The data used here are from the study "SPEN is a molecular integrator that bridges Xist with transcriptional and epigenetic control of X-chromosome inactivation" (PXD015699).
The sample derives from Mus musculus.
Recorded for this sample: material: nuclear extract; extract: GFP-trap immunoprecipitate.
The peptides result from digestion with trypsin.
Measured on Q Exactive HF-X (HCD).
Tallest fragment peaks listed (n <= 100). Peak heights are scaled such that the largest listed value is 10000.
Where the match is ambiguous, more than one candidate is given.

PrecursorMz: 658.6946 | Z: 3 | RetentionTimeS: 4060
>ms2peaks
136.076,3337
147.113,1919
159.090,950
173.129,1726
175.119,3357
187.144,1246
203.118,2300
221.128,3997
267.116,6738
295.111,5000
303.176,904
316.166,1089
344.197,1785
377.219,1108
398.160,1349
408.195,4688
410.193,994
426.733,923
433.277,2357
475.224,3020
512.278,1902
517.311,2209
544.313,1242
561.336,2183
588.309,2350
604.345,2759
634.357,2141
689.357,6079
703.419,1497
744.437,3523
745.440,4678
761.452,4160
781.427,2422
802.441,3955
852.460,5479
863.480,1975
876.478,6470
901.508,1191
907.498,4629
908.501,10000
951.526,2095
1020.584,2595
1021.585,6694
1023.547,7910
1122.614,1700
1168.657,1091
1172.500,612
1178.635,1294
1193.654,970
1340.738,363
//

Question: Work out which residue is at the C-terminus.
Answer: Lysine (K).

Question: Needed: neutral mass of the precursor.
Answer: Taking the proton mass 1.00728 off the m/z and then multiplying by 3 gives 1973.062 Da.

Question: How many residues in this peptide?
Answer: Length: 18 residues.

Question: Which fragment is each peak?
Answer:
mz,ion
147.113,y1
433.277,y4
561.336,y5
761.452,y7
876.478,y8
1023.547,y9
512.278,y9(2+)
1122.614,y10
1193.654,y11
863.480,y16(2+)
377.219,b3
634.357,b6
781.427,b7
852.460,b8
426.733,b8(2+)
951.526,b9
544.313,y5-NH3
221.128,a2

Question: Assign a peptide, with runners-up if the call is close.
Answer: TFKGSIFAVFDSIQSAKK (0.99)
Looks chimeric with: M[Oxidation]FLYNLTLQR [z=2] - y1 175.119, b2 295.111, y2 303.176, b3 408.195, y4 517.311, y6 744.437, y7 907.498, y8 1020.584